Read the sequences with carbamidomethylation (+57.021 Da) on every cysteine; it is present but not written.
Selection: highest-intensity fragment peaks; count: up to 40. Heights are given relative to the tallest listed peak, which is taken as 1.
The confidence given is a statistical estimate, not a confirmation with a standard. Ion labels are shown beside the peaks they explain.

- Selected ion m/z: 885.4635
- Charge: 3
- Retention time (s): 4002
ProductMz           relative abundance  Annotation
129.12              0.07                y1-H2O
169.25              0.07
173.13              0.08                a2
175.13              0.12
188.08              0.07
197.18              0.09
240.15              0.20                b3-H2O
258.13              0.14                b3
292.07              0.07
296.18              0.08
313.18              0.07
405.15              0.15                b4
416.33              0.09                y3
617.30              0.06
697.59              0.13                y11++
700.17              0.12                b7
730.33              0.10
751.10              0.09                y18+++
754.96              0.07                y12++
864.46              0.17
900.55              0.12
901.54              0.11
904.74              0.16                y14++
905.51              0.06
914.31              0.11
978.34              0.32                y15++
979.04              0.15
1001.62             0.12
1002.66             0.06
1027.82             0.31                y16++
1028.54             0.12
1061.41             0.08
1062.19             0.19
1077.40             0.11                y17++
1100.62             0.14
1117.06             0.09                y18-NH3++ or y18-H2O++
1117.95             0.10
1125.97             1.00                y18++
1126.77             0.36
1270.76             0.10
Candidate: LSGM[Oxidation]PVVFWLDTERPHEVELRK [0.90]
PTMs: oxidation on M4; Formula: C120H188N32O34S; Calculated monoisotopic mass: 2653.3686 Da; Precursor error: +0.0 ppm; Explained intensity: 54%; Backbone bonds with an ion: 9 of 21; Protein's organism: Mycolicibacterium smegmatis

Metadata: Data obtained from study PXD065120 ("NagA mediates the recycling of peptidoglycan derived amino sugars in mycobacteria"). The sample was prepared from Mycolicibacterium smegmatis. The sample: material: whole cells; medium: Middlebrook 7H9; time: mid-exponential phase (OD600 0.8); genotype: nagA deletion mutant. Proteolysis: trypsin. The peptides were measured on Orbitrap Fusion. Fragment masses are of low resolution, good to about 0.5 m/z.